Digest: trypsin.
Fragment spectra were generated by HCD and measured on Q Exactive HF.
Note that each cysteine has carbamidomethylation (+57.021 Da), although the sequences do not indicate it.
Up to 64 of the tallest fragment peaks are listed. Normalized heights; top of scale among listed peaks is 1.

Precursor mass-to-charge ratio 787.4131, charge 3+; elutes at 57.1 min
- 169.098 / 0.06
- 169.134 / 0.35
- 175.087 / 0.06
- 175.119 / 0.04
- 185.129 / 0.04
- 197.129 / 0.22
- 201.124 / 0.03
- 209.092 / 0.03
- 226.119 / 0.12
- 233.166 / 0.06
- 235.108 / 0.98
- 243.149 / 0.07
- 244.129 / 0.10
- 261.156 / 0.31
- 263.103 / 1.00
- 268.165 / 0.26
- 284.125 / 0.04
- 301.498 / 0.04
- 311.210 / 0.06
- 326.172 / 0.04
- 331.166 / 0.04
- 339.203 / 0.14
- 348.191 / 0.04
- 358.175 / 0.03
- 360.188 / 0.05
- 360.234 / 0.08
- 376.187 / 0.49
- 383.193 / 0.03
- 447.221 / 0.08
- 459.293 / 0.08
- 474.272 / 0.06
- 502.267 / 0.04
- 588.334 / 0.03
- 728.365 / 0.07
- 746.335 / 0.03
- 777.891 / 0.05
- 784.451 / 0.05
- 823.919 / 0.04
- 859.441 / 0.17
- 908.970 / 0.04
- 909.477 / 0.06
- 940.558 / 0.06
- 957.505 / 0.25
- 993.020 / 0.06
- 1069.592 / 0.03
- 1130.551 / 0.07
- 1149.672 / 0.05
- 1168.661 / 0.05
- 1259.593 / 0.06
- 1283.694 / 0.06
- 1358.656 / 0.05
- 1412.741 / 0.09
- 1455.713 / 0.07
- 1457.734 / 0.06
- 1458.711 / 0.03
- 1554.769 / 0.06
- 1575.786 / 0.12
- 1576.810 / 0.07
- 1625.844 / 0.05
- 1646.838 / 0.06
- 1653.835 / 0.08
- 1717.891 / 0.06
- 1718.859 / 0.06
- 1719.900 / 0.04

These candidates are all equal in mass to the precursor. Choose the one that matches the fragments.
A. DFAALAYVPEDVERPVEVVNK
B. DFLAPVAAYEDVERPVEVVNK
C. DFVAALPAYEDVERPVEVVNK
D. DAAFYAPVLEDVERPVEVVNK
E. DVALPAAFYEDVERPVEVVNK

B; DFLAPVAAYEDVERPVEVVNK. The b and y ion matches total 10 for A, 20 for B, 13 for C, 9 for D and 10 for E.

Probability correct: 99%
Marked peaks:
263.10: b2
235.11: a2
376.19: b3
169.13: internal-PV-CO
261.16: y2
268.17: internal-APV
957.51: y17(2+)
197.13: internal-PV
859.44: y15(2+)
339.20: internal-APVA
1575.79: y13
244.13: y2-NH3
1412.74: y12
459.29: y4
447.22: b4
1646.84: y14
169.10: internal-AP
940.56: y8
1717.89: y15
993.02: y18(2+)
909.48: y16(2+)+i
1283.69: y11
784.45: y7
1168.66: y10
348.19: a3
502.27: internal-PVAAY
185.13: internal-LA
908.97: y16(2+)
823.92: y14(2+)
326.17: internal-PVE
358.18: b3-H2O
588.33: y5
1069.59: y9